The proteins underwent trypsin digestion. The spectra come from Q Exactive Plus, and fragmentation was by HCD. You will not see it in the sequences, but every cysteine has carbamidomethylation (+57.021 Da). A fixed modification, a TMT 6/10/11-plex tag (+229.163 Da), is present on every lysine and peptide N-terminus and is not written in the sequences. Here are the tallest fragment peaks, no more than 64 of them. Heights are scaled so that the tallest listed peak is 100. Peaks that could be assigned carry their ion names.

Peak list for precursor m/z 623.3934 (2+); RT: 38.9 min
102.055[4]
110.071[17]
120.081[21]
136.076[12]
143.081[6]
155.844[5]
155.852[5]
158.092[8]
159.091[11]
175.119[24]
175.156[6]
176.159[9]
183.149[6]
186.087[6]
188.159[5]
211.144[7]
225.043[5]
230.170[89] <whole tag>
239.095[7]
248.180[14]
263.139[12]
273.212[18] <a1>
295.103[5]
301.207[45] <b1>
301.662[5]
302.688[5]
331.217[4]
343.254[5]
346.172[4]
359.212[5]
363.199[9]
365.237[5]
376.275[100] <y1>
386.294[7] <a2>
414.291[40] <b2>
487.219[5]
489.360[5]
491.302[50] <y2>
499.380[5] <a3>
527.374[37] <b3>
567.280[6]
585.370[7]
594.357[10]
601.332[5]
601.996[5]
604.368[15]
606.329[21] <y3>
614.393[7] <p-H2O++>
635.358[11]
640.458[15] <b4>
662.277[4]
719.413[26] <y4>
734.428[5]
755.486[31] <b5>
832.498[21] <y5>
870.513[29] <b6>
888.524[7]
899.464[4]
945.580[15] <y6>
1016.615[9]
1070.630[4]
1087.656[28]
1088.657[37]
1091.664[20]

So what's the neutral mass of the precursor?
M = (m/z − 1.00728) × 2 = 1244.772 Da.

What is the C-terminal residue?
Lysine [K].

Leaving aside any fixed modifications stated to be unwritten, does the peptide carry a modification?
No, nothing to report.

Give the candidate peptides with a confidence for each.
1) ALLLDDK - near certain